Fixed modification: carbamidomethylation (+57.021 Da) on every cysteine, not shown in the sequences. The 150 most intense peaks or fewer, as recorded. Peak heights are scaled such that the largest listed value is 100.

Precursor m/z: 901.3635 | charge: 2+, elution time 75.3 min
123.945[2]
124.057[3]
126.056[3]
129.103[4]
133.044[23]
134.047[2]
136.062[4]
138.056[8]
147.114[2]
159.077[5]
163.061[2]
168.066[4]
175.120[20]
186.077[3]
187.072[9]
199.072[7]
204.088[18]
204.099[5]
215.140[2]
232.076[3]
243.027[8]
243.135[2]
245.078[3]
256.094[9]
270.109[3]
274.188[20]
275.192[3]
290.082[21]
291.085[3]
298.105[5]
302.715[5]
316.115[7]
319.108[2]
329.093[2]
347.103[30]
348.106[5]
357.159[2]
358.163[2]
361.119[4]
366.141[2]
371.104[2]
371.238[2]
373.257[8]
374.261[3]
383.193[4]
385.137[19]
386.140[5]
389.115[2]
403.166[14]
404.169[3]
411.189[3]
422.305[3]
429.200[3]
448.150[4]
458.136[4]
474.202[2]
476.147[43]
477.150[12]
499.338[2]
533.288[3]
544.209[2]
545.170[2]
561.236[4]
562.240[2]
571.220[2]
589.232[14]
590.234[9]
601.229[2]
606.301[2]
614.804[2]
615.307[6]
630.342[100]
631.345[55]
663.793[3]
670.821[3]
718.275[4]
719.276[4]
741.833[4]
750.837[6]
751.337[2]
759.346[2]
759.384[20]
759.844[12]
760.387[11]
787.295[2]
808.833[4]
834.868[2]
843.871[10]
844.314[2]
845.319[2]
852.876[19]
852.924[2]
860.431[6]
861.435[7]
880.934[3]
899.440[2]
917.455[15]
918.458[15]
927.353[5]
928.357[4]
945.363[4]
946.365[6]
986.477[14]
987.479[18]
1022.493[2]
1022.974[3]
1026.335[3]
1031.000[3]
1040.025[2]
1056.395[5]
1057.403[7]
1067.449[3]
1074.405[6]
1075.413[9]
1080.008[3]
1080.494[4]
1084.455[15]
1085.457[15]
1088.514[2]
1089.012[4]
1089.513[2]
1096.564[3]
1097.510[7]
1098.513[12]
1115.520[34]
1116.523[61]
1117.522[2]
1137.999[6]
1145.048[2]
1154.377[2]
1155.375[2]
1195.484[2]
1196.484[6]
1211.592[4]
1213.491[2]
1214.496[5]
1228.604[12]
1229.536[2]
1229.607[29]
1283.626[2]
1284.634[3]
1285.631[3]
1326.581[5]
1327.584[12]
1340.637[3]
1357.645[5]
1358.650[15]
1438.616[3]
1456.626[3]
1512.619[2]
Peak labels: 175.12 is y1, 274.19 is y2, 373.26 is y3, 533.29 is y4, 630.34 is y5, 759.38 is y6, 860.43 is y7, 917.46 is y8, 1084.46 is y9, 1213.49 is y10, 1326.58 is y11, 663.79 is y11 2+, 187.07 is b2, 347.10 is b3, 476.15 is b4, 589.23 is b5, 718.28 is b6, 899.44 is y8-H2O, 986.48 is y9-H3PO4, 1115.52 is y10-H3PO4, 1195.48 is y10-H2O, 1228.60 is y11-H3PO4, 614.80 is y11-H3PO4 2+, 1357.65 is y12-H3PO4, 759.35 is y13-H3PO4 2+, 329.09 is b3-H2O, 458.14 is b4-H2O, 571.22 is b5-H2O, 787.30 is b7-H3PO4, 844.31 is b8-H3PO4, 945.36 is b9-H3PO4, 1074.41 is b10-H3PO4, 1154.38 is b10-H2O, 159.08 is a2, 319.11 is a3, 448.15 is a4, 561.24 is a5, 215.14 is internal EL-CO, 232.08 is internal AC, 243.14 is internal EL, 290.08 is internal CE, 357.16 is internal PCV, 361.12 is internal ACE, 403.17 is internal CEL, 474.20 is internal ACEL, 133.04 is Imm-C(cam), 134.05 is Imm-C(cam) isotope, 275.19 is y2 isotope, 291.09 is internal CE isotope, 348.11 is b3 isotope, 374.26 is y3 isotope, 404.17 is internal CEL isotope, 477.15 is b4 isotope, 562.24 is a5 isotope, 590.23 is b5 isotope, 631.35 is y5 isotope, 760.39 is y6 isotope, 845.32 is b8-H3PO4 isotope, 918.46 is y8 isotope, 1085.46 is y9 isotope, 1155.38 is b10-H2O isotope
First choice: DACELES(ph)GTEPCVVR
Confidence: 99%
Mods: phosphorylation on S7
Theoretical neutral mass: 1800.7060 Da
Precursor mass error: +3.6 ppm
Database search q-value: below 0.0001
Source protein: Protein bassoon (BSN, Q9UPA5)
Protein's organism: Homo sapiens
Neutral mass: 1800.712 Da
Order not fixed by the main ion series: D1-A2

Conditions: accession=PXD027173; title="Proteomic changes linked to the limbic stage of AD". Source species: Homo sapiens. Experimental condition: material: brain tissue, perirhinal cortex; clinical group: Alzheimer's disease (Braak stage III-IV); extract: Fe(III)-IMAC phosphopeptide enrichment. Proteins were subjected to digestion with trypsin. Peptides were fragmented with HCD and the spectra were recorded on Q Exactive HF.